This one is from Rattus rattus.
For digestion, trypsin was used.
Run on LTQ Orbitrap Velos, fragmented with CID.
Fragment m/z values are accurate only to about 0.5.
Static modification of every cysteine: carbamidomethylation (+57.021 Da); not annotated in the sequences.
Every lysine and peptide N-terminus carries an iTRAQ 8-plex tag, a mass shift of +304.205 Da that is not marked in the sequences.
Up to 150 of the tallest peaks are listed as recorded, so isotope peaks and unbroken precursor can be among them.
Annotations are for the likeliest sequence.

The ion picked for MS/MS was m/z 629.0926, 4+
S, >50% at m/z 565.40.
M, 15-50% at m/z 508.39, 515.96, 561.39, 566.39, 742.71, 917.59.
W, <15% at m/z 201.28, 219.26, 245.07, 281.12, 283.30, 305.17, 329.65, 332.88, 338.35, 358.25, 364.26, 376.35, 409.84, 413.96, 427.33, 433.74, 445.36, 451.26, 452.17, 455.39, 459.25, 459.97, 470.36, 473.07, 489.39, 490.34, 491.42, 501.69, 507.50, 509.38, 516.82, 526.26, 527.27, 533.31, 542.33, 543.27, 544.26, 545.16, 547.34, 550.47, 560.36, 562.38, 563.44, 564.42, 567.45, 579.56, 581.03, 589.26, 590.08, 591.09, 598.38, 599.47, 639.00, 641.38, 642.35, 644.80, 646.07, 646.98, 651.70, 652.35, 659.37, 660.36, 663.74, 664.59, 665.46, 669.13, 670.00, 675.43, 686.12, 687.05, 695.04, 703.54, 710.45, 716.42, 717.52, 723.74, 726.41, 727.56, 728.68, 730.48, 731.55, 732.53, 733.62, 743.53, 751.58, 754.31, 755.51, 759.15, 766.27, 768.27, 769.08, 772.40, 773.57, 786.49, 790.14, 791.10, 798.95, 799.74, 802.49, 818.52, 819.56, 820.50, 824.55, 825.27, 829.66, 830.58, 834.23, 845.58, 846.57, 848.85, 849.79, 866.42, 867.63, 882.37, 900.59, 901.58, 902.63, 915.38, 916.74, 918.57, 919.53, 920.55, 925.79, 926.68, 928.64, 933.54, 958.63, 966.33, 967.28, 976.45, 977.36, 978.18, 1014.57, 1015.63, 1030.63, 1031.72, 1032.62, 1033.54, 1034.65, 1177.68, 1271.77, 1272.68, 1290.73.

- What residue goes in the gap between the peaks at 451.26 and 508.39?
  The spacing of 57.13 matches glycine (G), whose residue mass is 57.02.

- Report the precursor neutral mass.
  That works out to 2512.341 Da: (m/z − 1.00728) × 4.

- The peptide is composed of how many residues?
  18 residues long.

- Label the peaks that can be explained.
  y1 +K (451.26), y2 +G (508.39), y3 +G (565.40), y4 +V (664.59), y10++ (669.13), y11++ +F (742.71), y12++ +I (798.95), y15++ +PCV (977.36), b3 +ANA (561.39), b5 +PC (818.52), b6 +V (917.59), b6++ (459.25), b7 +I (1030.63), b7++ (515.96), b9++ +FI (646.07), b14++ (925.79), b4-NH3 (641.38), y1 isotope (452.17), y2 isotope (509.38), b3 isotope (562.38), y3 isotope (566.39), b4-NH3 isotope (642.35), y4 isotope (665.46), b5 isotope (819.56), b6 isotope (918.57), b7 isotope (1031.72)

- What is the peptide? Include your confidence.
  1) ANAPCVIFIDELDSVGGK	99%

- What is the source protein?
  ATP-dependent zinc metalloprotease YME1L1 (Yme1l1, Q925S8, Rattus norvegicus), residues 371 to 388.

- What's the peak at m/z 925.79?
  Assignment for m/z 925.79: b14++, i.e. the first 14 residues (ANAPCVIFIDELDS), charge 2+.